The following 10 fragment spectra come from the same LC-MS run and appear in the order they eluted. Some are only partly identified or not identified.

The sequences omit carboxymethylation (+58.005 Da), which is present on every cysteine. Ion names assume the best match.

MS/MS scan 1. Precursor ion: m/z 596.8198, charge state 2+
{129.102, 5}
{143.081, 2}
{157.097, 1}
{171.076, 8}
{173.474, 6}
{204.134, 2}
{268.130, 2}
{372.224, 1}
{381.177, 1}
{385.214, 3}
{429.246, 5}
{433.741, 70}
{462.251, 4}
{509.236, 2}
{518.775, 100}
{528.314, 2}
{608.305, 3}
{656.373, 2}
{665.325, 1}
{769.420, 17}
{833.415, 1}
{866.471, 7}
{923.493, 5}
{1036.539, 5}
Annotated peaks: none made
Possible sequences: unidentified
Neutral mass: 1191.625 Da

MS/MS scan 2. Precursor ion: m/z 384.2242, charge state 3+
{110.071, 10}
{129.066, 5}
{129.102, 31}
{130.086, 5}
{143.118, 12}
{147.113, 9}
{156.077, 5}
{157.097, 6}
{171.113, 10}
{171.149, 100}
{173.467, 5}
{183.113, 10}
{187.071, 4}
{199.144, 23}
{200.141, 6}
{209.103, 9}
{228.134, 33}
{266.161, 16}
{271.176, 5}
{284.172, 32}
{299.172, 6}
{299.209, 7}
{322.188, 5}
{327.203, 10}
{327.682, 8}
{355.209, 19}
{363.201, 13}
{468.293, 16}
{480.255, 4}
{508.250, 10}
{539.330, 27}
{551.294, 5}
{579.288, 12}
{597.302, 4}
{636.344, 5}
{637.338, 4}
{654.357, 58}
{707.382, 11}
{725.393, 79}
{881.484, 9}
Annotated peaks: none made
Possible sequences: no peptide assigned
Neutral mass: 1149.651 Da

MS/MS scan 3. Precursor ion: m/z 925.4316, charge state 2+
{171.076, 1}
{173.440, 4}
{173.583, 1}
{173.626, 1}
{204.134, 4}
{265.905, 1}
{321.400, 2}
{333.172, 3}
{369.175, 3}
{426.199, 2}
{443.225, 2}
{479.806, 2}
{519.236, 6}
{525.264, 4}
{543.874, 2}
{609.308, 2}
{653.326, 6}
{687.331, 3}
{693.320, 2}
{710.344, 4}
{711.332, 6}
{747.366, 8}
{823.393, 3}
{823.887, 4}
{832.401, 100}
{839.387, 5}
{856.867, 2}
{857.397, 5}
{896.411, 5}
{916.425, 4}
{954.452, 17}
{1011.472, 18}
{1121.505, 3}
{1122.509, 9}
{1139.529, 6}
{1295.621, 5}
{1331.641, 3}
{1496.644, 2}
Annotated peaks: none made
Possible sequences: no confident match
Neutral mass: 1848.849 Da

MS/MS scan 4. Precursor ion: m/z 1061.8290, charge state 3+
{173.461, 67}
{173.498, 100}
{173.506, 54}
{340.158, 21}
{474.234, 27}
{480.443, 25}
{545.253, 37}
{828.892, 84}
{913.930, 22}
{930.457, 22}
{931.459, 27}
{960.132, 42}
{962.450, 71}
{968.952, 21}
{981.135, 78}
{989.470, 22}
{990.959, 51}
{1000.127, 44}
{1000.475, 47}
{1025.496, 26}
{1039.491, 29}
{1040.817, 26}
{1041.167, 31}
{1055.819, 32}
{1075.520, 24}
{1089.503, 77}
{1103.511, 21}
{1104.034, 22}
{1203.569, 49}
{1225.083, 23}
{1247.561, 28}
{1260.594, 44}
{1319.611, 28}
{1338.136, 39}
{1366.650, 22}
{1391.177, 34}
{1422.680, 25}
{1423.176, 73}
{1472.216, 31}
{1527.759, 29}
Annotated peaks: none made
Possible sequences: not identified
Neutral mass: 3182.465 Da

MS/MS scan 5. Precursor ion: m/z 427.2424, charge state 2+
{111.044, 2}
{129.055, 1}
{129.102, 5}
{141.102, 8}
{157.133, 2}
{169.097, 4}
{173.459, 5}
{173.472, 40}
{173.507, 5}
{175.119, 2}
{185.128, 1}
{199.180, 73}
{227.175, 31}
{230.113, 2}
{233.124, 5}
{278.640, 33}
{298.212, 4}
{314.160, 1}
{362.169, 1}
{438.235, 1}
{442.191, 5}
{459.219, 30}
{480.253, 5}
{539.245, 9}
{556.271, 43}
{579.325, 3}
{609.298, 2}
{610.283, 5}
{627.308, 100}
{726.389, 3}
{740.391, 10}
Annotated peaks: none made
Possible sequences: not identified
Neutral mass: 852.470 Da

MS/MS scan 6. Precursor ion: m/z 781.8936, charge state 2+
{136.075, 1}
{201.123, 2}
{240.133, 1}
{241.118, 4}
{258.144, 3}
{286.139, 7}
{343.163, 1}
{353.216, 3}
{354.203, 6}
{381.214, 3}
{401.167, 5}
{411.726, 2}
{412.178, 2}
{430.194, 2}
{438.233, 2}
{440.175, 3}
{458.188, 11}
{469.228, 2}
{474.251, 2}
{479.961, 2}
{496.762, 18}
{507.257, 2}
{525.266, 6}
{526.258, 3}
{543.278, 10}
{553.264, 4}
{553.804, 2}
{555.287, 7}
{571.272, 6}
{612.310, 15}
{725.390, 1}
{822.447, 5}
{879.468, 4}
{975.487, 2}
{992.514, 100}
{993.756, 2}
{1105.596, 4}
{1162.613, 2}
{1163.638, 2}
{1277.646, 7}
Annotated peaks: none made
Possible sequences: no peptide assigned
Neutral mass: 1561.773 Da

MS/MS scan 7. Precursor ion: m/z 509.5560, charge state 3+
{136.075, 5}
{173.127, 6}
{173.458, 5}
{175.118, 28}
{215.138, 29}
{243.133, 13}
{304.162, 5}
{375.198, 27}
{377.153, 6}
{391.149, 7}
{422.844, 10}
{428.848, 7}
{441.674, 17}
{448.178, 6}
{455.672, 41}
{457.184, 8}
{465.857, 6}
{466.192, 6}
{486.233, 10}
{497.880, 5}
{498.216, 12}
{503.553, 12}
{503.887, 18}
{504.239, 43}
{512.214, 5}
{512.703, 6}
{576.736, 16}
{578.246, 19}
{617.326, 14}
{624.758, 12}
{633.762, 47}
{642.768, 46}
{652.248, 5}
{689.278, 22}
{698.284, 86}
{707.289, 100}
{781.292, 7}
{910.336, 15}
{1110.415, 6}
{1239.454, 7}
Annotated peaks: none made
Possible sequences: no confident match
Neutral mass: 1525.646 Da

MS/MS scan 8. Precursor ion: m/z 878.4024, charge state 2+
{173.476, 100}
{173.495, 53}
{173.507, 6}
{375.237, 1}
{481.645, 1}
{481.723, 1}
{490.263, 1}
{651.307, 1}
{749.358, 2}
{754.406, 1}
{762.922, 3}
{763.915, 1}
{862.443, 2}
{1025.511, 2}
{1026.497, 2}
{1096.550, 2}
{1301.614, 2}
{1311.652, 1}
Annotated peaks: none made
Possible sequences: no reliable match
Neutral mass: 1754.790 Da

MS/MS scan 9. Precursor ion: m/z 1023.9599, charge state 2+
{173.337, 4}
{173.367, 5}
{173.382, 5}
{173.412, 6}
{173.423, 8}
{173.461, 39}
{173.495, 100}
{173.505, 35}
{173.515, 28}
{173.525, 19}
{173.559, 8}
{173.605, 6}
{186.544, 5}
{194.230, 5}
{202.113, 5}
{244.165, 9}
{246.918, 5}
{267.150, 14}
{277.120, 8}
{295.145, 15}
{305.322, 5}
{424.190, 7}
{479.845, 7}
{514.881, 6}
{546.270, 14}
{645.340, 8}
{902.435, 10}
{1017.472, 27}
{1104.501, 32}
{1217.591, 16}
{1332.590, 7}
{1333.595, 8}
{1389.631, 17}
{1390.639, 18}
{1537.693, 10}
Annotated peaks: none made
Possible sequences: unidentified
Neutral mass: 2045.905 Da

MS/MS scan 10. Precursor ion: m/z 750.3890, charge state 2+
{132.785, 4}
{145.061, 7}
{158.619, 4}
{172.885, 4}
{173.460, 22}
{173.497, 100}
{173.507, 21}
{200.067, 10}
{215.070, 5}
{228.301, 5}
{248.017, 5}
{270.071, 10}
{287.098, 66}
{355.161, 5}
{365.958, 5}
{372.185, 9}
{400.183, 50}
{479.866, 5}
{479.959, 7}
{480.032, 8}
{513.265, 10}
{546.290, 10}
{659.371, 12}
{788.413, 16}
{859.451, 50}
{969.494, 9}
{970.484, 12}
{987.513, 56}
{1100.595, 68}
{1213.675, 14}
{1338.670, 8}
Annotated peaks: none made
Possible sequences: unidentified
Neutral mass: 1498.763 Da

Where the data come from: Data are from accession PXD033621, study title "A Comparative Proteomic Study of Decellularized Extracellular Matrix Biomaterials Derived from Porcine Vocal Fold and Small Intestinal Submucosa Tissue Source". The sample was sourced from Sus scrofa. The study compares the proteomes of decellularized extracellular matrix (dECM) biomaterials from two porcine tissue sources. Native vocal fold tissue, vocal fold dECM, and a commercial small intestinal submucosa dECM were each analysed in six runs. Experimental condition: material: vocal fold; treatment: native (not decellularized). enzyme=trypsin. Run on Orbitrap Fusion.